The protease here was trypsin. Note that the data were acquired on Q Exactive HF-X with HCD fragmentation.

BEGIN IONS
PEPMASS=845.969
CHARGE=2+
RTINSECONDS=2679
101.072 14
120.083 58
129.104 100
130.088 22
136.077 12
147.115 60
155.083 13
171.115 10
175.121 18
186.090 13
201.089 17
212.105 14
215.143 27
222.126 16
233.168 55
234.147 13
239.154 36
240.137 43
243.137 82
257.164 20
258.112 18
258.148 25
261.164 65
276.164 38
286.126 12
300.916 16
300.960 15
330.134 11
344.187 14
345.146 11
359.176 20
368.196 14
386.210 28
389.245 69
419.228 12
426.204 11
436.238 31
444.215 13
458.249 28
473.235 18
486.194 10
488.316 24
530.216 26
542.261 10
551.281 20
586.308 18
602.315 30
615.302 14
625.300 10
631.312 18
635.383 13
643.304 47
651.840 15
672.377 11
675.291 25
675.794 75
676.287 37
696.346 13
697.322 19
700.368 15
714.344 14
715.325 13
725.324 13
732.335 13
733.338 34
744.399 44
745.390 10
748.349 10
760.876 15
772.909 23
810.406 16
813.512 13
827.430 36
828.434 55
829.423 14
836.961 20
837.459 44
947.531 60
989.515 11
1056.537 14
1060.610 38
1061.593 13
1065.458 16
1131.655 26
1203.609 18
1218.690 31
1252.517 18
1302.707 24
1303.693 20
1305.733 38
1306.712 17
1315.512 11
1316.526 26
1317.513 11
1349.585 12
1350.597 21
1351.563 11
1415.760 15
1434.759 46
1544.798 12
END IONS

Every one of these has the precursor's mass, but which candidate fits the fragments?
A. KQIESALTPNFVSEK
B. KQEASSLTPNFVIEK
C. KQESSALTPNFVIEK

C, sequence KQESSALTPNFVIEK. b and y ions matched in the spectrum: 7 for A, 18 for B and 21 for C.

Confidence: confident, 99%
Labelled peaks: y1-H2O = 129.104, y3 = 389.245, y8 = 947.531, y1 = 147.115, imm. F = 120.083, b8-NH3 = 828.434, y13 = 1434.759, b7 = 744.399, prec-NH3 2+ = 837.459, b2-NH3 = 240.137, y12 = 1305.733, y2 = 276.164, y9 = 1060.610, b2-H2O = 239.154, b8-H2O = 827.430, y11 = 1218.690, b11 2+ = 602.315, b3 = 386.210, internal PNFV = 458.249, y10 = 1131.655, y2-H2O = 258.148, b12 = 1302.707, y4 = 488.316, b14 2+ = 772.909, y1-NH3 = 130.088, prec-H2O 2+ = 836.961, internal PNF = 359.176, b2 = 257.164, b4 = 473.235, b11 = 1203.609, b6 = 631.312, b12 2+ = 651.840, b13 = 1415.760, b10 = 1056.537, imm. Q = 101.072, b3-H2O = 368.196, y5 = 635.383, b14 = 1544.798, internal QES = 345.146, b5-H2O = 542.261